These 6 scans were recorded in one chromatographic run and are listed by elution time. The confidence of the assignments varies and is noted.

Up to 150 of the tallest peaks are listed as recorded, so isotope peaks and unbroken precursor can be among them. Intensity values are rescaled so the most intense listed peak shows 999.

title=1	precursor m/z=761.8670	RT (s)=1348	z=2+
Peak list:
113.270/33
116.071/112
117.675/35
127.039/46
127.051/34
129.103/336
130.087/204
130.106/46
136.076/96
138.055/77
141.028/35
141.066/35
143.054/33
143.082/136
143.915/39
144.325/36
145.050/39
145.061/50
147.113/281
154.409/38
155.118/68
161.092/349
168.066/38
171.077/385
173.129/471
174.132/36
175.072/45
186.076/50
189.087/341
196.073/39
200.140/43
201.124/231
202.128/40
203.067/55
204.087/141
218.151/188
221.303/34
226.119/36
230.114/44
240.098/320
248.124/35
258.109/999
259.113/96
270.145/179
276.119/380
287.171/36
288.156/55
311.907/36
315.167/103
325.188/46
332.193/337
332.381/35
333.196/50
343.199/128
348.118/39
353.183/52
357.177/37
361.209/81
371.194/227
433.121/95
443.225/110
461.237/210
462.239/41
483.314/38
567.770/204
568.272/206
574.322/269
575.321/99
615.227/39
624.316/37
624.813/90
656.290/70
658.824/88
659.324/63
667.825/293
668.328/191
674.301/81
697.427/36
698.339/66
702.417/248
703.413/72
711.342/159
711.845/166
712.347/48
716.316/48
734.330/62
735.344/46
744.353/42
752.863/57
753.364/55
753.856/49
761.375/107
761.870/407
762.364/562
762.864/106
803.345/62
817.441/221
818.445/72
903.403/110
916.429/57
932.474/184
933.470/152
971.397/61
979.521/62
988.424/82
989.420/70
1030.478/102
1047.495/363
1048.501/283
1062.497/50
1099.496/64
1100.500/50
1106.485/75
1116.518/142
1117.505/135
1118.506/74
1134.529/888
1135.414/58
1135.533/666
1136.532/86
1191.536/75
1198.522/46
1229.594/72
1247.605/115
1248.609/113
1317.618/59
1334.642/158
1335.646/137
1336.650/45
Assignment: TSSLSDDDKLENAK
Probability: 99%
Modifications: none; Chemical formula: C61H103N17O28; Calculated mass: 1521.7158 Da; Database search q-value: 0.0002; Precursor neutral mass: 1521.719 Da
Ions assigned: y1-H2O (129.103), y1-NH3 (130.087), y1-H2O iso1 (130.106), y1 (147.113), a2 (161.092), b2-H2O (171.077), int. SS (175.072), b2 (189.087), y2-H2O (200.140), y2-NH3 (201.124), y2-NH3 iso1 (202.128), int. SD (203.067), y2 (218.151), a3 (248.124), b3-H2O (258.109), b3-H2O iso1 (259.113), int. SSL-H2O (270.145), b3 (276.119), int. SSL (288.156), y3-NH3 (315.167), y3 (332.193), y3 iso1 (333.196), int. LEN (357.177), b4-H2O (371.194), int. SDDD (433.121), y4-H2O (443.225), y4 (461.237), y4 iso1 (462.239), y10++ (567.770), y10++ iso1 (568.272), y5 (574.322), y5 iso1 (575.321), y11++ (624.316), y12-H2O++ (658.824), y12-H2O++ iso1 (659.324), y12++ (667.825), y12++ iso1 (668.328), y6 (702.417), y13++ (711.342), y13++ iso1 (711.845), y13++ iso2 (712.347), parent-H2O++ (752.863), parent-H2O++ iso1 (753.364), parent++ (761.870), y7 (817.441), y7 iso1 (818.445), y8 (932.474), y8 iso1 (933.470), y9-NH3 (1030.478), y9 (1047.495), y9 iso1 (1048.501), b10 (1062.497), y10-H2O (1116.518), y10-NH3 (1117.505), y10-NH3 iso1 (1118.506), y10 (1134.529), y10 iso1 (1135.533), y10 iso2 (1136.532), b11 (1191.536), y11-H2O (1229.594), y11 (1247.605), y11 iso1 (1248.609), y12-NH3 (1317.618), y12 (1334.642), y12 iso1 (1335.646), y12 iso2 (1336.650)

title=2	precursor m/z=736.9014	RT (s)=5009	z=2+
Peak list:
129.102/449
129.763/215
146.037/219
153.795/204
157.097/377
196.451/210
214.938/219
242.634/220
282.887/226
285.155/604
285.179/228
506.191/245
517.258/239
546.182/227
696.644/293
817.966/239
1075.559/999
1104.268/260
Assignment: GVQLPLTSLSQDSK
Probability: 60%
Precursor neutral mass: 1471.788 Da
Ions assigned: a2 (129.102), b2 (157.097), b3 (285.155), y10 (1075.559)

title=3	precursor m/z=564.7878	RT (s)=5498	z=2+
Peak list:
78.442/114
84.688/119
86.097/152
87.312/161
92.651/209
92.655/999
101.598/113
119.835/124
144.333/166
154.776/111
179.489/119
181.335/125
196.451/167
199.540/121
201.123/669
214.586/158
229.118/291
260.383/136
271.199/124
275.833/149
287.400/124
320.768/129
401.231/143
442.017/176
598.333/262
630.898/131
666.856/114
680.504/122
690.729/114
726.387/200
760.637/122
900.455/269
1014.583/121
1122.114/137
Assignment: DLSSQFYLR
Probability: 90%
Modifications: none; Chemical formula: C51H77N13O16; Calculated mass: 1127.5611 Da; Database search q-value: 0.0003; Precursor neutral mass: 1127.561 Da
Ions assigned: L/I immonium (86.097), a2 (201.123), b2 (229.118), y4 (598.333), y5 (726.387), y7 (900.455)

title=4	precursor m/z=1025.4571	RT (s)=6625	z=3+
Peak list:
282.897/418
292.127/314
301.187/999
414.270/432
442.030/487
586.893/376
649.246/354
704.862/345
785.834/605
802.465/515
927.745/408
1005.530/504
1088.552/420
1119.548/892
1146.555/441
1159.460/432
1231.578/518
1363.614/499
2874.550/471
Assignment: FAGYVTSIAANEQEDDDEDDSSTSLLGPK
Probability: 60%
Precursor neutral mass: 3073.349 Da
Ions assigned: int. AGY (292.127), y3 (301.187), y4 (414.270), y8 (802.465), y11 (1119.548), y12-NH3 (1231.578), y13 (1363.614)

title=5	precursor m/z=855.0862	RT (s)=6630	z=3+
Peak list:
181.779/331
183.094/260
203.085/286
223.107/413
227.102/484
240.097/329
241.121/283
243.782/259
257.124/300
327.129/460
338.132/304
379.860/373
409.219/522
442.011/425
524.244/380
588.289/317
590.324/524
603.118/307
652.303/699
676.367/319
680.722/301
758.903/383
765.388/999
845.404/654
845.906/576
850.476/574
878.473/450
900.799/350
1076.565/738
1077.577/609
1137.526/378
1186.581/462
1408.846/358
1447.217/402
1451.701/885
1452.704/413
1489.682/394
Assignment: [+42.0106]-MAPKGSNKQQSEEDLLLQDFSR
Probability: 60%
Close rivals: MAPKGSNK[+42.0106]QQSEEDLLLQDFSR 15%; MAPK[+42.0106]GSNKQQSEEDLLLQDFSR 15%
Precursor neutral mass: 2562.237 Da
Ions assigned (top candidate): y3 (409.219), y4 (524.244), y5 (652.303), y6 (765.388), y14-H2O++ (845.404), y14-H2O++ iso1 (845.906), y7 (878.473), y12 (1451.701), y12 iso1 (1452.704)

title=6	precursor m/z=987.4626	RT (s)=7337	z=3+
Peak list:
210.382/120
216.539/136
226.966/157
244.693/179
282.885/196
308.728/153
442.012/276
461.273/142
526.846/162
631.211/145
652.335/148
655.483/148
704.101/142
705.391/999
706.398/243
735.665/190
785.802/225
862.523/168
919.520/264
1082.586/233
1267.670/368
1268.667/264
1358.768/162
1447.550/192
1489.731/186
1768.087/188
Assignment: FAVEDHDSTSDNEFVGQYTLPFNSLK
Probability: 60%
Precursor neutral mass: 2959.366 Da
Ions assigned: y4 (461.273), y6 (705.391), y6 iso1 (706.398), y8 (919.520), y9 (1082.586), y11 (1267.670), y11 iso1 (1268.667), b13 (1447.550)

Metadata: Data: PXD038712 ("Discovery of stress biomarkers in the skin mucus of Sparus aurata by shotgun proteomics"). The sample was obtained from Sparus aurata. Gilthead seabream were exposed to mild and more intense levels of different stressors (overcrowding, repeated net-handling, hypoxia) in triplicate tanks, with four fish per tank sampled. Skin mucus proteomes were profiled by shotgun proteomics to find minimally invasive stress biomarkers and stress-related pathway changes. The sample was digested using trypsin. Mass spectrometer used: Q Exactive.